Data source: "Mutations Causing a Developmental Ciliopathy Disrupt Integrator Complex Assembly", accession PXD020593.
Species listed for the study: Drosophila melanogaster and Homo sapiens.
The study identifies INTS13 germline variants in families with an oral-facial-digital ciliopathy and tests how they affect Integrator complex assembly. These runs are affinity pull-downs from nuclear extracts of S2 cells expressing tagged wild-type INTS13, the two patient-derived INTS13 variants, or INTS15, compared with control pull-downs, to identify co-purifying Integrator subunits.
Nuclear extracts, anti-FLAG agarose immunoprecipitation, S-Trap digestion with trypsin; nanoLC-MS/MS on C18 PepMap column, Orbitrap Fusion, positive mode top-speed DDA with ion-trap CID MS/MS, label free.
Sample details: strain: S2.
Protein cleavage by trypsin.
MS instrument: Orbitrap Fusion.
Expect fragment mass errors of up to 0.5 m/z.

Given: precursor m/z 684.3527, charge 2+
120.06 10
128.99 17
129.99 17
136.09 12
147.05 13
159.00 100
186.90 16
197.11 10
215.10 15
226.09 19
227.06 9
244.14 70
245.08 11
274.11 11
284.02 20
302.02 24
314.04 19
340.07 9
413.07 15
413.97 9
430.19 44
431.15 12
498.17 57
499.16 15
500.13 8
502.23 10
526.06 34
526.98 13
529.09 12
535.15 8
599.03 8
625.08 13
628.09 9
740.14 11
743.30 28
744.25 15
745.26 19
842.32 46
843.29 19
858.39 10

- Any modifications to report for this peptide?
  Yes. Modification list: cyclisation to pyroglutamate on the N-terminus.

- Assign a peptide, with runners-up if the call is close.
  1) (-17.03)-QIDWVDVVWPK | 99%

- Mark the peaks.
  159.00 imm W, 244.14 y2, 498.17 a4, 842.32 y7, 430.19 y3, 526.06 b4, 743.30 y6, 843.29 y7 13C, 226.09 y2-H2O, 129.99 y1-NH3, 128.99 y1-H2O, 744.25 y6 13C, 147.05 y1, 625.08 b5, 526.98 b4 13C, 529.09 y4, 431.15 y3 13C, 740.14 b6, 197.11 a2, 340.07 b3, 628.09 y5